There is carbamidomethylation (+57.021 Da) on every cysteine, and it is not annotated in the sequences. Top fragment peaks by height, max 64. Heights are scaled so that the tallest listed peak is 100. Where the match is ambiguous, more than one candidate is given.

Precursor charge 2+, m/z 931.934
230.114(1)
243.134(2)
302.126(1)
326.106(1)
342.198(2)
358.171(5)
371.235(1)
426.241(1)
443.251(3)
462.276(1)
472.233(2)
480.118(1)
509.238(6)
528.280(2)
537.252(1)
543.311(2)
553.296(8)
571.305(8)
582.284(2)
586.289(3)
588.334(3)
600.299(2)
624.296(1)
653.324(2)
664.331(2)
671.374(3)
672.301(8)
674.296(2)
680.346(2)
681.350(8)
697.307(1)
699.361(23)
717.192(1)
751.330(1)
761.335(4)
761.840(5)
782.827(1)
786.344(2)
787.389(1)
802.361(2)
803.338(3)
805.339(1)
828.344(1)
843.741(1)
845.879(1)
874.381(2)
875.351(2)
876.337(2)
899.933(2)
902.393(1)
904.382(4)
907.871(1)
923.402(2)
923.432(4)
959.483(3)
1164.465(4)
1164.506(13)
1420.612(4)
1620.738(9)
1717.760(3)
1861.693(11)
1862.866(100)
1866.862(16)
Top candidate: IEVTQQPYTMYM[Oxidation]SQK
Confidence in the match: secure, 99%
Modifications: oxidation on M12; Chemical formula: C81H127N19O27S2; Share of listed intensity explained: 72%; Protein match: Trypsin-like protein serine protease typically periplasmic contain C-terminal PDZ domain-like protein (Amuc_0670, B2UPX2)
Peak identities: 243.134 = b2+, 342.198 = b3+, 358.171 = TQQ internal, 443.251 = b4+, 509.238 = y4+, 543.311 = a5+, 553.296 = b5-H2O+, 571.305 = b5+, 671.374 = a6+, 672.301 = y5+, 681.350 = b6-H2O+, 699.361 = b6+, 761.335 = y12++, 761.840 = y12++ isotope, 802.361 = y13-NH3++, 803.338 = y6+, 899.933 = p-CH4SO++, 904.382 = y7+, 923.432 = p-NH3++, 959.483 = b8+, 1164.506 = y9+, 1420.612 = y11+, 1620.738 = y13+, 1862.866 = p+

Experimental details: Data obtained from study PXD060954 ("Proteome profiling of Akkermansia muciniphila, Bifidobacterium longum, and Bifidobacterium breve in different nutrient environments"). Sample origin: Akkermansia muciniphila ATCC BAA-835. Sample conditions: strain: ATCC BAA-835; treatment: monoculture; medium: BHI base medium; material: cell pellet; time: 24 h. Enzymatic digestion was performed using trypsin. Instrument used: timsTOF Pro.